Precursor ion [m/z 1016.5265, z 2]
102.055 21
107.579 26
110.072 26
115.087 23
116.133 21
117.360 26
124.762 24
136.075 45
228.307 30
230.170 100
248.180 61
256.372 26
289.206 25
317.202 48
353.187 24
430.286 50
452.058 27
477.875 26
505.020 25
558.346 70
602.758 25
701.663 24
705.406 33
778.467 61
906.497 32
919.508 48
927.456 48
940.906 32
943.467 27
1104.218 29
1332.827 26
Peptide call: (+229.16)-SIQFVDWC(+45.99)PTGFK(+229.16)
Probability: 65%
Alternatives: (+229.16)-TVQFVDWC(+45.99)PTGFK(+229.16), 35%
Identified fragments for the first candidate: 230.170 -> whole tag, 289.206 -> a1, 317.202 -> b1, 430.286 -> b2, 558.346 -> b3, 705.406 -> b4, 778.467 -> y5, 919.508 -> b6, 927.456 -> y6

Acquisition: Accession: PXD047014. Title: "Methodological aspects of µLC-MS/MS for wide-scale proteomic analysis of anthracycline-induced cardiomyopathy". Sample species: Oryctolagus cuniculus. Conditions of this sample: strain: New Zealand White; material: left ventricular myocardium; tmt channels: daunorubicin-treated and saline control, 3 animals each. Digestion: trypsin. Note that the data were acquired on Q Exactive with HCD fragmentation.